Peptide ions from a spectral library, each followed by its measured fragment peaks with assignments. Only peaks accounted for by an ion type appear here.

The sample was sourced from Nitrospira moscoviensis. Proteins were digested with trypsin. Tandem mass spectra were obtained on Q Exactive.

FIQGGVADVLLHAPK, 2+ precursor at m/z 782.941
• (110.071,489) [immonium H]
• (120.080,923) [immonium F]
• (129.102,544) [y1-H2O]
• (130.085,158) [y1-NH3]
• (147.111,229) [y1]
• (209.103,230) [internal-HA]
• (233.164,1000) [a2]
• (242.149,135) [internal-IQ]
• (244.163,546) [y2]
• (261.159,219) [b2]
• (315.202,233) [y3]
• (322.186,155) [internal-LHA]
• (452.259,313) [y4]
• (565.347,155) [y5]
• (644.357,321) [y13-NH3^2]
• (678.425,266) [y6]
• (777.492,246) [y7]
• (963.559,350) [y9]
• (1119.644,150) [y11]
• (1176.672,303) [y12]
Assignment confidence: 0.99

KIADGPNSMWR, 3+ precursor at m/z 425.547
• (104.053,182) [immonium M]
• (112.087,193) [immonium R-NH3]
• (158.092,218) [y1-NH3]
• (159.091,173) [immonium W]
• (175.118,1000) [y1]
• (361.197,803) [y2]
• (485.269,276) [b5]
• (492.234,165) [y3]
• (579.272,244) [y4]
Assignment confidence: 0.99

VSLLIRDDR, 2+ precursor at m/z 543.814
• (86.097,1000) [immonium L/I]
• (112.087,141) [immonium R-NH3]
• (158.091,58) [y1-NH3]
• (169.097,67) [b2-H2O]
• (175.118,743) [y1]
• (187.106,86) [b2]
• (201.123,99) [internal-SL]
• (282.179,160) [b3-H2O]
• (290.144,838) [y2]
• (300.189,84) [b3]
• (534.809,100) [precursor-H2O^2]
• (657.329,77) [y5-NH3]
• (770.407,58) [y6-NH3]
• (797.482,317) [b7]
• (912.508,106) [b8]
• (970.533,97) [y8-NH3]
Assignment confidence: 0.98

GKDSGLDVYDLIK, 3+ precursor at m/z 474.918
• (129.102,781) [y1-H2O]
• (130.086,331) [y1-NH3]
• (136.075,1000) [immonium Y]
• (147.112,516) [y1]
• (186.122,261) [b2]
• (187.107,499) [internal-DV-CO]
• (215.102,146) [internal-DV]
• (229.116,304) [internal-LD]
• (260.196,401) [y2]
• (279.095,386) [internal-YD]
• (283.139,127) [b3-H2O]
• (301.149,169) [b3]
• (373.278,246) [y3]
• (392.179,421) [internal-YDL]
• (445.202,228) [b5]
• (488.306,350) [y4]
• (493.190,120) [internal-DVYD]
• (558.282,182) [b6]
• (651.367,605) [y5]
• (655.301,133) [b7-H2O]
• (673.307,385) [b7]
• (750.430,125) [y6]
Assignment confidence: 0.99